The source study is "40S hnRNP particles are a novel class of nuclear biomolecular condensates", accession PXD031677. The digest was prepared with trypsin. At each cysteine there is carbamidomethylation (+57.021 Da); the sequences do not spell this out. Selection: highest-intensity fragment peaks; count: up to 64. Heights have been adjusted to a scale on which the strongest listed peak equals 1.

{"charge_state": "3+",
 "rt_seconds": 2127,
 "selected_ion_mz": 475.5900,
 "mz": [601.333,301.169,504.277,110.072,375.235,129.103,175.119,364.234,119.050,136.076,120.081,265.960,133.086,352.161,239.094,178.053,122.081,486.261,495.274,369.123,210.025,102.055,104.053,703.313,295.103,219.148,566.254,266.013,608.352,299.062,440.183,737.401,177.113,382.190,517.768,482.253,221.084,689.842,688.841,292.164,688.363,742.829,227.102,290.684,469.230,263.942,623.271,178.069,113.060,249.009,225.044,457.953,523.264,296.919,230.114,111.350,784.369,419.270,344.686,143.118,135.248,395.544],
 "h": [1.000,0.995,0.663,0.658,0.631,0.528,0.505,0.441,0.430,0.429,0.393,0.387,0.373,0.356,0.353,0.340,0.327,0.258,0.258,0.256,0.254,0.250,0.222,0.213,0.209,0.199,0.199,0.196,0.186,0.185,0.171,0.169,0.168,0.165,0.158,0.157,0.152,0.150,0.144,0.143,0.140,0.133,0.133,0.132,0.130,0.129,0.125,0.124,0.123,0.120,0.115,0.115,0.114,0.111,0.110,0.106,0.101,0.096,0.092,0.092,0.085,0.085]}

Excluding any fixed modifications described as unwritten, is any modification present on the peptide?
Nope.

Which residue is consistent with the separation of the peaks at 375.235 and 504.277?
That is a gap of 129.042, so it matches glutamate (E) (residue mass 129.043).

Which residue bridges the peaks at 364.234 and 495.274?
The peaks are 131.040 apart, matching methionine (M) with residue mass 131.040.

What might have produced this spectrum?
LLHMLESPESLR (prob. 99%)

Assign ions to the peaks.
y1 at 175.119, y3 at 375.235, y4 at 504.277, y5 at 601.333, y5(2+) at 301.169, y6 at 688.363, y6(2+) at 344.686, b3 at 364.234, b4 at 495.274, b6 at 737.401, y5-H2O(2+) at 292.164, int. PE at 227.102, int. LHM at 382.190, immonium E at 102.055, immonium M at 104.053, immonium H at 110.072

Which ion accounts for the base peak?
m/z 601.333, ion y5, the last 5 residues (PESLR), charge 1+.

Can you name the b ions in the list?
b3, b4 and b6.

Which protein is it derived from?
Polyadenylate-binding protein 1 (PABPC1, P11940), residues 593 to 604; the same sequence is also encoded elsewhere (other genes: 1).

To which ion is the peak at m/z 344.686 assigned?
The peak at m/z 344.686 is the ion y6(2+), which here means the last 6 residues (SPESLR), charge 2+.